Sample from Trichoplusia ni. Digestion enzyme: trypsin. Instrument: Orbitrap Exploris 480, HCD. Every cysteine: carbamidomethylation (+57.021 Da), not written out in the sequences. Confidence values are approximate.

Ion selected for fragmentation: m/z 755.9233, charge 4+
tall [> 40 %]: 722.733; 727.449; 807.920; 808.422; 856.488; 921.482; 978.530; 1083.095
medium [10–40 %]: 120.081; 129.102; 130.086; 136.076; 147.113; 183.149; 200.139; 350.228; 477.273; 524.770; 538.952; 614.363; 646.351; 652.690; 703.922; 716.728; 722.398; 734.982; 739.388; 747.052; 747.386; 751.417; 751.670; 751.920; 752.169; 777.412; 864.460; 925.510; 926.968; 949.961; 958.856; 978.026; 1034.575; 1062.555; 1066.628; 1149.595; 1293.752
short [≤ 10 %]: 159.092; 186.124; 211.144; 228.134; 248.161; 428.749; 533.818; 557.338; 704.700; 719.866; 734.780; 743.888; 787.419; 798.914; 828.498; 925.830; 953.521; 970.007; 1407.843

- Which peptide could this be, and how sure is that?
  SLRSIGLEPLLNLHSQLSHTVRAYSTK
Probability correct: 99%

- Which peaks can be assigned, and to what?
  129.102,y(1)-H2O
130.086,y(1)-NH3
136.076,imm Y
147.113,y(1)
159.092,y(3)-H2O++
183.149,int PL-CO
200.139,int LN-CO
211.144,int PL
228.134,int LN
248.161,y(2)
428.749,b(8)++
477.273,b(9)++
533.818,b(10)++
538.952,y(14)+++
557.338,b(5)
614.363,b(6)
703.922,b(13)++
722.398,y(19)+++
722.733,y(19)+++ M+1
727.449,b(7)
739.388,y(13)++
751.417,precursor-H2O++++
751.670,precursor-NH3++++
751.920,precursor-NH3++++ M+1
752.169,precursor-NH3++++ M+2
798.914,y(14)-H2O++
807.920,y(14)++
808.422,y(14)++ M+1
828.498,a(8)
856.488,b(8)
864.460,y(15)++
921.482,y(16)++
925.510,y(8)
958.856,b(26)+++
978.026,y(17)++
978.530,y(17)++ M+1
1034.575,y(18)++
1066.628,b(10)
1083.095,y(19)++
1149.595,y(10)
1293.752,b(12)